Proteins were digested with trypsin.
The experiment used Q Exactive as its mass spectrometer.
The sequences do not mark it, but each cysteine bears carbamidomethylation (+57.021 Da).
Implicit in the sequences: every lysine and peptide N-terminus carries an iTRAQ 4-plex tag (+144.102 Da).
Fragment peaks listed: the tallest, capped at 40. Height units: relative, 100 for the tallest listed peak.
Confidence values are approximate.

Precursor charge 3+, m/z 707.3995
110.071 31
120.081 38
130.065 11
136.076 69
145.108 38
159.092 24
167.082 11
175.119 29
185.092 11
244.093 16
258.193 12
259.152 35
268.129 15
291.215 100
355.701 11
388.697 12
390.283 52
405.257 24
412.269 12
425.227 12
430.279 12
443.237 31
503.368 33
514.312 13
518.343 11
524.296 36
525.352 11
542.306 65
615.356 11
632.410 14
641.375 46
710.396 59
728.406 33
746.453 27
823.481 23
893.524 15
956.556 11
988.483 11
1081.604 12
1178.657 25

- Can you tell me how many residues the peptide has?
  It contains 17 residues.

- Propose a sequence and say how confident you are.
  #1 NPSVVSLTPSTFNELVK (confidence 99%)

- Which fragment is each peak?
  291.22	y1
390.28	y2
503.37	y3
632.41	y4
746.45	y5
893.52	y6
1081.60	y8
1178.66	y9
259.15	b1
443.24	b3
542.31	b4
641.38	b5
728.41	b6
425.23	b3-H2O
524.30	b4-H2O
710.40	b6-H2O
823.48	b7-H2O
514.31	a4
167.08	int PS-H2O
185.09	int PS
244.09	int NE
120.08	F immonium
145.11	intact tag